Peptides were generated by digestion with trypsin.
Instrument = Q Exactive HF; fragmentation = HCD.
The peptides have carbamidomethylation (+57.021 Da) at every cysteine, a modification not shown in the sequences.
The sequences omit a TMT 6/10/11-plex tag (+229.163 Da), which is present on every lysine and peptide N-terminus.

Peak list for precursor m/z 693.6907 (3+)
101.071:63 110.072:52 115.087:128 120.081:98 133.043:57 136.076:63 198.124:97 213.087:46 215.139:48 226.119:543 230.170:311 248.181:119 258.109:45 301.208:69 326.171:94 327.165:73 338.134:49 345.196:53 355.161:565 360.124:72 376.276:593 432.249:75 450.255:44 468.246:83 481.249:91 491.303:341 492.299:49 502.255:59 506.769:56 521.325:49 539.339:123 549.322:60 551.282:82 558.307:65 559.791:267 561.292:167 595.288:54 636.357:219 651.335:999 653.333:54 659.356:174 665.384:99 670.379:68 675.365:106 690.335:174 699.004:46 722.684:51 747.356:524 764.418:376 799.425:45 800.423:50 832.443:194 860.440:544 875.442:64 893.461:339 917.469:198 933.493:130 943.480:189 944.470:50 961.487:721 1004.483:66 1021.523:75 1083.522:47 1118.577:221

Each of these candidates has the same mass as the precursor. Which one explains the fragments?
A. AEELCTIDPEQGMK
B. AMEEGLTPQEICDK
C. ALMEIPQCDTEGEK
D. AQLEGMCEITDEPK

AMEEGLTPQEICDK, listed as B.

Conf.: 99%
Fragment assignments:
m/z 101.071: Q immonium
m/z 133.043: C(cam) immonium
m/z 198.124: internal PQ-CO
m/z 215.139: internal LT
m/z 226.119: internal PQ
m/z 230.170: whole tag
m/z 258.109: internal QE
m/z 301.208: b1
m/z 326.171: y3(2+)
m/z 327.165: internal TPQ
m/z 355.161: internal PQE
m/z 376.276: y1
m/z 432.249: b2
m/z 468.246: internal PQEI
m/z 491.303: y2
m/z 502.255: y6-H2O(2+)
m/z 551.282: y7-NH3(2+)
m/z 559.791: y7(2+)
m/z 561.292: b3
m/z 651.335: y3
m/z 690.335: b4
m/z 747.356: b5
m/z 764.418: y4
m/z 832.443: a6
m/z 860.440: b6
m/z 893.461: y5
m/z 933.493: a7
m/z 943.480: b7-H2O
m/z 961.487: b7
m/z 1021.523: y6
m/z 1118.577: y7